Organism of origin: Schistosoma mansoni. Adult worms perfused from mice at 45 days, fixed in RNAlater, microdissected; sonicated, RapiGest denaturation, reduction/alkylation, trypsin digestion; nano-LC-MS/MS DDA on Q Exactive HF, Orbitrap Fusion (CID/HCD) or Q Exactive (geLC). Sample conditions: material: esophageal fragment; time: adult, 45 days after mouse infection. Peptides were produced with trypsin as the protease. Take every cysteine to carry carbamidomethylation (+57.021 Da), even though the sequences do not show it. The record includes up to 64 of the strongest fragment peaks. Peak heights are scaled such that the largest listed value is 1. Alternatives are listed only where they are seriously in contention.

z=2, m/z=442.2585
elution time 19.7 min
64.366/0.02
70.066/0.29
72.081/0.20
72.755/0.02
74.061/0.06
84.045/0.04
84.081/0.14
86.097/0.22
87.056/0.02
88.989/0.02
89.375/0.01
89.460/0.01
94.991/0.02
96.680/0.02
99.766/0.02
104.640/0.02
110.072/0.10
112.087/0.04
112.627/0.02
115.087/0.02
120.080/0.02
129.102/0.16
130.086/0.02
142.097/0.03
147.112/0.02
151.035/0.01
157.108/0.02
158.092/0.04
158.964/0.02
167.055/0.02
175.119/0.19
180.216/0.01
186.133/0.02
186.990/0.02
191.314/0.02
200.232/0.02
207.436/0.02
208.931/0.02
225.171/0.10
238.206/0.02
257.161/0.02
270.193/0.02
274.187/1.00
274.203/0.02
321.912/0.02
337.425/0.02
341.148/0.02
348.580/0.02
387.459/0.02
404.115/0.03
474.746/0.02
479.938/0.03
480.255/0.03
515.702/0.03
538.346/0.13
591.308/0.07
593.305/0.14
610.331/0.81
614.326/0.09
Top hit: RIPQDVR (70%)
Neutral mass: 882.502 Da
Marked peaks: y1 175.119 | y2 274.187 | y5 614.326 | b2 270.193 | b5 610.331 | y1-H2O 157.108 | y1-NH3 158.092 | y2-NH3 257.161 | b5-NH3 593.305 | internal PQD 341.148 | P immonium 70.066 | V immonium 72.081 | Q-NH3 immonium 84.045 | L/I immonium 86.097 | R-NH3 immonium 112.087